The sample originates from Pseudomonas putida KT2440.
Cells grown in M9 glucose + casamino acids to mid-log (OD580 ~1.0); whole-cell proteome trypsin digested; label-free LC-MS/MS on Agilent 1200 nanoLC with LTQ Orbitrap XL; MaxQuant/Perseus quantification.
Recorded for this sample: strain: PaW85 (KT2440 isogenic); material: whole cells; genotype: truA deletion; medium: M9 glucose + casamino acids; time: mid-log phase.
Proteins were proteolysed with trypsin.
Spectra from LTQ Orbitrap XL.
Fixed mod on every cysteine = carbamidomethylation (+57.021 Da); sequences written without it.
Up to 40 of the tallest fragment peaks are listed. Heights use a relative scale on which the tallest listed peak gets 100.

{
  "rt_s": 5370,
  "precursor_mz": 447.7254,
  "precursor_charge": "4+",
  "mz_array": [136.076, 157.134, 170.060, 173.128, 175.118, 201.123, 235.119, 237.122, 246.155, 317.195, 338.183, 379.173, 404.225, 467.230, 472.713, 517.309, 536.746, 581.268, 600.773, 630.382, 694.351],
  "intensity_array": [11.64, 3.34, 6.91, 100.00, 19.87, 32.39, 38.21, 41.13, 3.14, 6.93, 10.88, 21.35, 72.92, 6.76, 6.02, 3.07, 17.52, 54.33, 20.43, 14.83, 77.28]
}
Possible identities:
- WDRFMAHQQAISAAR (0.99)
Modifications: none; Molecular formula: C78H118N26O21S; Matched intensity: 26%; Bonds covered: 8 of 14; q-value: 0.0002; From protein: Ribosomal protein uS12 methylthiotransferase RimO (rimO, Q88NL0); Taxon: Pseudomonas putida; Neutral mass: 1786.872 Da; Order not shown by the fragments: W1-H7
Annotation:
- y1+ +R, 175.12
- y2+ +A, 246.16
- y3+ +A, 317.20
- y4+ +S, 404.23
- y5+ +I, 517.31
- b7++, 472.71
- b8++ +Q, 536.75
- b9++ +Q, 600.77